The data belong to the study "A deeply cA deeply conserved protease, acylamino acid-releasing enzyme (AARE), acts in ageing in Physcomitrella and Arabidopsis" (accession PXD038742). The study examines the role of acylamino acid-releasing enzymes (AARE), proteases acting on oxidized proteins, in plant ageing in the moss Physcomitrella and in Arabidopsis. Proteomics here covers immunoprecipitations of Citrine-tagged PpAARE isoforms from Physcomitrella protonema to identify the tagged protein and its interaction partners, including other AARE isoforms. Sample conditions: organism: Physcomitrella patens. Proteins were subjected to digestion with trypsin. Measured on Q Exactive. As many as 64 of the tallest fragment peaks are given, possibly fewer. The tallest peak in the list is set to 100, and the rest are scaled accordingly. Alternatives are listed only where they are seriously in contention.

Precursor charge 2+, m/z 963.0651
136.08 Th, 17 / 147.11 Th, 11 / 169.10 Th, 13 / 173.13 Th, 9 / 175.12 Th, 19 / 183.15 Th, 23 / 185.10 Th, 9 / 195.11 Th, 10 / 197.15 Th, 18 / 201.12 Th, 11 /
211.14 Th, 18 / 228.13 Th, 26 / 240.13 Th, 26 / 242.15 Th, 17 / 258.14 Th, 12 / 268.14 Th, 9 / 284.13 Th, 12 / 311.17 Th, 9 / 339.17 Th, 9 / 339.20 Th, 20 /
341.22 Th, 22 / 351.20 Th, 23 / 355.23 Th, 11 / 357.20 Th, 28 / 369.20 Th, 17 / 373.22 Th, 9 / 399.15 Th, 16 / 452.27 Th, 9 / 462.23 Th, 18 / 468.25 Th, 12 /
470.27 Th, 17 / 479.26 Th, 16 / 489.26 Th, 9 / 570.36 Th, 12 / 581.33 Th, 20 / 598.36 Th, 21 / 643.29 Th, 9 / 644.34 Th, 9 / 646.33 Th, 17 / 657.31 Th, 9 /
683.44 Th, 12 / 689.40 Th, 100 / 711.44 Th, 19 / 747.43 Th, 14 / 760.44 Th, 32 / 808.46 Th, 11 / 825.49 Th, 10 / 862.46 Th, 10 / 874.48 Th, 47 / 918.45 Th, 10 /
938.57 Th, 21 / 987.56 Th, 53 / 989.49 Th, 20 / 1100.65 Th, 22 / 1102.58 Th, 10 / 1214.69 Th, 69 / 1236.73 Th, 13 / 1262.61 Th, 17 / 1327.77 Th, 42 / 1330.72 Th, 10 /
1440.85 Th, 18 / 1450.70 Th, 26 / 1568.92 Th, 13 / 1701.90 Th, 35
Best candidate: KEVQLINIINAPLQGFK - 99%
Formula: C89H149N23O24; Mass error: +0.6 ppm; Stretches of unproven order: K1-E2, P12-L13, G15-F16
Fragment assignments: 147.11: y1, 169.10: int AP, 183.15: int PL-CO, 211.14: int PL, 228.13: int VQ, 240.13: b2-H2O, 242.15: int QL, 258.14: b2, 339.20: b3-H2O, 341.22: int VQL, 351.20: y3, 355.23: int QLI, 462.23: y4-NH3, 468.25: b4-NH3, 479.26: y4, 570.36: a5, 581.33: b5-NH3, 598.36: b5, 683.44: a6, 689.40: y6, 711.44: b6, 760.44: y7, 808.46: b7-NH3, 825.49: b7, 874.48: y8, 938.57: b8, 987.56: y9, 1100.65: y10, 1214.69: y11, 1236.73: b11, 1327.77: y12, 1440.85: y13, 1568.92: y14